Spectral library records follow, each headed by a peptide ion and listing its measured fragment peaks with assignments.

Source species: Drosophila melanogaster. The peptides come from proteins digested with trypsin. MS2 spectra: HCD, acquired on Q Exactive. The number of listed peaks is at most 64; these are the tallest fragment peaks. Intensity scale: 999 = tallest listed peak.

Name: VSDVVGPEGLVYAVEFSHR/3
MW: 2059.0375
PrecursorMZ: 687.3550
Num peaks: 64
110.072 229 Imm-H
120.081 399 Imm-F
127.087 115 internal-GP-28
129.102 147
136.076 268 Imm-Y
155.081 129 internal-GP
159.092 158
159.112 210 a2
169.097 71 b2-18
171.149 73 internal-VV-28
175.119 244 y1
185.055 175 internal-SD-18
187.072 65 internal-EG
187.107 422 b2
199.108 138 internal-PE-28
199.144 80 internal-VV
199.180 79
201.123 72
203.066 131 internal-SD
215.102 119 internal-DV
227.103 290 internal-PE
227.175 84
231.061 66
274.141 58 a3
284.124 673 b3-18
302.134 851 b3
312.177 83 y2
326.171 73
341.145 110 internal-GPEG
355.196 67
356.177 60
369.213 100
373.210 301 a4
383.191 89 b4-18
391.196 71
397.208 115 internal-PEGL
399.211 94 y3
401.203 294 b4
426.234 184
440.211 62
454.225 164
460.738 60
475.264 61
496.276 75 internal-PEGLV
508.272 57
525.304 150
535.289 60
546.278 224 y4
553.299 141
613.330 134
654.383 60
675.320 242 y5
700.374 101
752.381 105 y13^2
752.893 80
774.388 276 y6
780.892 127 y14^2
801.424 169
845.426 466 y7
938.481 139
1008.488 999 y8
1107.557 506 y9
1220.639 70 y10
1277.665 188 y11
Confidence in the match: 99%

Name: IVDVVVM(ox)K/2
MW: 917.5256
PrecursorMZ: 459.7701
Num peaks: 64
110.072 47
120.081 116
129.102 122 y1-18
130.086 55 y1-17
136.076 78
143.082 41
143.117 37
147.113 85 y1
166.086 59
167.056 23
169.134 19
171.149 28 internal-VV-28
173.129 39
175.119 76
183.113 21
185.092 20
185.165 999 a2
187.108 78 internal-VD-28
199.144 44 internal-VV
201.123 71
212.139 39
213.087 19
213.160 226 b2
215.103 204 internal-VD
225.043 21
226.119 25
230.150 149 y2-64
235.143 21
239.094 22
242.113 19
247.111 92 internal-VM(ox)
247.140 43
263.139 19
269.150 27
276.136 62 y2-18
294.148 378 y2
299.061 18
314.171 380 internal-VDV
328.186 102 b3
329.219 149 y3-64
338.171 20
346.179 35 internal-VVM(ox)
385.244 22
393.216 275 y3
397.206 20
413.240 160 internal-VDVV
428.286 109 y4-64
438.271 24
441.207 21
444.257 35
448.216 22
480.480 19
480.597 25
492.284 125 y4
527.355 71 y5-64
563.241 44
572.312 27
591.354 88 y5
642.382 441 y6-64
706.380 265 y6
719.386 41
741.450 110 y7-64
805.448 84 y7
806.425 80
Confidence in the match: 99%

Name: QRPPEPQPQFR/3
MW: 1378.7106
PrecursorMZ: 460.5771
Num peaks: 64
101.071 101 a1
102.055 111 Imm-E
104.053 85
110.072 267
112.087 65 Imm-R-17
115.087 352
120.081 445 Imm-F
129.102 336
130.086 100
136.075 275
143.081 148
147.113 141
158.092 74 y1-17
166.086 107
167.081 264
173.092 74
173.128 117
175.119 472 y1
185.092 212
187.144 95
198.123 87
201.123 71
207.112 92
217.629 108
226.119 405
233.095 186
249.160 63
267.116 103
268.141 210 b2-17
274.119 63
274.152 63 y4^2
285.167 158 b2
286.121 64
288.203 256
295.655 94 b5-18^2
314.116 138
322.186 75 y2
324.155 62 internal-PPE
365.193 122 b3-17
378.197 82 y6-17^2
382.217 80 b3
387.201 114
409.231 84
417.249 91
446.261 63
450.248 71 y3
470.261 112
518.293 311
527.270 95
528.280 69
530.269 72 y4-17
543.287 123
547.298 999 y4
563.292 74
580.321 235 a5
589.330 256
591.288 170 b5-17
608.315 417 b5
630.319 120
640.355 103
658.328 83 y5-17
660.368 464
673.405 115
772.411 171 y6
Confidence in the match: 99%